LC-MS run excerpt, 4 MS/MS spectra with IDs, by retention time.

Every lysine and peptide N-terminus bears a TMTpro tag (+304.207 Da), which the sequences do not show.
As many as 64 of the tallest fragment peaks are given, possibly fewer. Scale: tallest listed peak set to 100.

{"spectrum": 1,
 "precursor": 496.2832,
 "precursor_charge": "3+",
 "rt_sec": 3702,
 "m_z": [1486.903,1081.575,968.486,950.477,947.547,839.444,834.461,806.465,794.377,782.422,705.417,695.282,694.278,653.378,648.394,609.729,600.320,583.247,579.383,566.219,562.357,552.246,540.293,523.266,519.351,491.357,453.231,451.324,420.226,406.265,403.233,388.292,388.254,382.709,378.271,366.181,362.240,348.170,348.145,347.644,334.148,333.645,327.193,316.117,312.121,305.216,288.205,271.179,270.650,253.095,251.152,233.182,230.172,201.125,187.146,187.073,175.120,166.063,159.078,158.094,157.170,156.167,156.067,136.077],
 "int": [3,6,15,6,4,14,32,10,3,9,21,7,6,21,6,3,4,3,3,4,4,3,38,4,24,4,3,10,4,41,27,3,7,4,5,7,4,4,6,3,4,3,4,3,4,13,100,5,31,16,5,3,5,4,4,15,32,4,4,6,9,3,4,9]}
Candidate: TLEGELHDLR
Certainty: very high
Modified residues: only the fixed ones | Matched intensity: 80%
Matched peaks:
* 288.205 = y2
* 406.265 = b1
* 540.293 = y4
* 175.120 = y1
* 834.461 = b5
* 270.650 = y4^2+
* 403.233 = y3
* 519.351 = b2
* 705.417 = b4
* 653.378 = y5
* 253.095 = internal HD
* 968.486 = y8
* 187.073 = internal EG
* 839.444 = y7
* 305.216 = tag ion
* 806.465 = a5
* 782.422 = y6
* 366.181 = internal LHD
* 648.394 = b3
* 1081.575 = y9
* 158.094 = y1-NH3
* 950.477 = y8-H2O
* 251.152 = internal LH
* 378.271 = a1
* 271.179 = y2-NH3
* 327.193 = y5^2+
* 382.709 = y6-H2O^2+
* 491.357 = a2
* 420.226 = y7^2+
* 947.547 = b6
* 523.266 = y4-NH3
* 159.078 = internal EG-CO
* 600.320 = b8^2+
* 316.117 = internal EGE

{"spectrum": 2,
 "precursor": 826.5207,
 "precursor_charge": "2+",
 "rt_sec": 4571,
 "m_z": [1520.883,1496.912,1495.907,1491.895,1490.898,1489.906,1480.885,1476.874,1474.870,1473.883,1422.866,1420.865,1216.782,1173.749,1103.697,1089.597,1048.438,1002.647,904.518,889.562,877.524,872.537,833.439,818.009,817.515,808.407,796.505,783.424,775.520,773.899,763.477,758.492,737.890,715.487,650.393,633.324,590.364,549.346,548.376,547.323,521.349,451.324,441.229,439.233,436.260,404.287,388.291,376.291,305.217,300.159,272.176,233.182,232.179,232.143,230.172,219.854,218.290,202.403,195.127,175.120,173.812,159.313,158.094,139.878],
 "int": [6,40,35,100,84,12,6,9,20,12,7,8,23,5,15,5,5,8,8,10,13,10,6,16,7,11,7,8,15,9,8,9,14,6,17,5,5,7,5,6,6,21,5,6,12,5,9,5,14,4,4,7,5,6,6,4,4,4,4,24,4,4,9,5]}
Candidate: MLTINPAKR
Certainty: very high
Modified residues: only the fixed ones | Matched intensity: 29%
Matched peaks:
* 175.120 = y1
* 1216.782 = y8
* 650.393 = b3
* 818.009 = prec-NH3^2+
* 775.520 = y4
* 1103.697 = y7
* 305.217 = tag ion
* 877.524 = b5
* 436.260 = b1
* 872.537 = y5-NH3
* 889.562 = y5
* 758.492 = y4-NH3
* 158.094 = y1-NH3
* 763.477 = b4
* 1002.647 = y6
* 549.346 = b2
* 817.515 = prec-H2O^2+
* 521.349 = a2

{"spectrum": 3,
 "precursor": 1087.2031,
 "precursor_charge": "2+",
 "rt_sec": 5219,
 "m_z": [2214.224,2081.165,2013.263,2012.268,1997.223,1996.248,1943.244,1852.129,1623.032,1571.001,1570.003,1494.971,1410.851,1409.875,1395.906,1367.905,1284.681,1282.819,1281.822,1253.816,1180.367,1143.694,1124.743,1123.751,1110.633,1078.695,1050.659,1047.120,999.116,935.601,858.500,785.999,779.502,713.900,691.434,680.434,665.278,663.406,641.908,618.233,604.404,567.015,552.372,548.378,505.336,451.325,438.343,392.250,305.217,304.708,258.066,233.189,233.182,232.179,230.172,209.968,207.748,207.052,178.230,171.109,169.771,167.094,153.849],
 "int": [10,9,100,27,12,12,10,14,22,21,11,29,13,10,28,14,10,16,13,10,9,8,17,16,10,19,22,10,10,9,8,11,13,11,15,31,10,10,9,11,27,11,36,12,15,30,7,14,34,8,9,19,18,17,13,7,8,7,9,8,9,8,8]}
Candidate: SLVSKGTLVQTK
Certainty: very high
Modified residues: only the fixed ones | Matched intensity: 34%
Matched peaks:
* 552.372 = y2
* 305.217 = tag ion
* 680.434 = y3
* 451.325 = y1
* 604.404 = b3
* 1050.659 = y7
* 1078.695 = prec-NH3^2+
* 1123.751 = b5
* 1282.819 = b7 13C
* 691.434 = b4
* 505.336 = b2
* 392.250 = b1
* 779.502 = y4
* 1281.822 = b7
* 1570.003 = y9
* 1253.816 = a7
* 663.406 = y3-NH3

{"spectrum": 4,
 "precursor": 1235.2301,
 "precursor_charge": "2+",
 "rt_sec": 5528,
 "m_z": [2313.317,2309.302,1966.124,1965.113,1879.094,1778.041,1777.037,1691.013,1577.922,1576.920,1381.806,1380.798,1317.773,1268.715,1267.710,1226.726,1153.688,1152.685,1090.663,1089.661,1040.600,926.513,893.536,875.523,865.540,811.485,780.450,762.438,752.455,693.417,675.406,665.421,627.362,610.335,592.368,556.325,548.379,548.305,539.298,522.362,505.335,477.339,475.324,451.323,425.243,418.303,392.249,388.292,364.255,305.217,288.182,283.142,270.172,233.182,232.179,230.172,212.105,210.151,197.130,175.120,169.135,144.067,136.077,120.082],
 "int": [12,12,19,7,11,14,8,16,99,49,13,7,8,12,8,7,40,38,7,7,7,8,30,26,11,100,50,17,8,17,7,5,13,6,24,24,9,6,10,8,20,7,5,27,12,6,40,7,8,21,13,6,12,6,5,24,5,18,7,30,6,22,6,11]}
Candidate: SISTSLPVLDLIDAIAPNAVR
Certainty: very high
Modified residues: only the fixed ones | Matched intensity: 64%
Matched peaks:
* 811.485 = y8
* 780.450 = b5
* 1576.920 = y15
* 1153.688 = y11 13C
* 392.249 = b1
* 1152.685 = y11
* 175.120 = y1
* 893.536 = b6
* 875.523 = b6-H2O
* 556.325 = y5
* 592.368 = b3
* 305.217 = tag ion
* 505.335 = b2
* 762.438 = b5-H2O
* 693.417 = b4
* 1778.041 = y17 13C
* 627.362 = y6
* 425.243 = internal PVLD
* 865.540 = a6
* 539.298 = y5-NH3
* 1777.037 = y17
* 752.455 = a5
* 1317.773 = b10
* 364.255 = a1
* 926.513 = y9
* 1267.710 = y12
* 675.406 = b4-H2O
* 1380.798 = y13
* 1090.663 = b8 13C
* 197.130 = internal PV
* 1089.661 = b8
* 477.339 = a2
* 1965.113 = y19
* 283.142 = internal APN
* 169.135 = internal PV-CO
* 610.335 = y6-NH3
* 665.421 = a4
* 212.105 = internal PN

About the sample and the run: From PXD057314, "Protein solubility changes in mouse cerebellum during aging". Organism: Mus musculus. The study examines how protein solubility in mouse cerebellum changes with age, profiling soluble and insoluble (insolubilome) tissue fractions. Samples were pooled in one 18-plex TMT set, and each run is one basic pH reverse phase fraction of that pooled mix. Experimental condition: run type: fraction series; material: cerebellum; fraction: 42. The peptides result from digestion with trypsin. Precursors were fragmented using HCD; instrument: Orbitrap Exploris 480.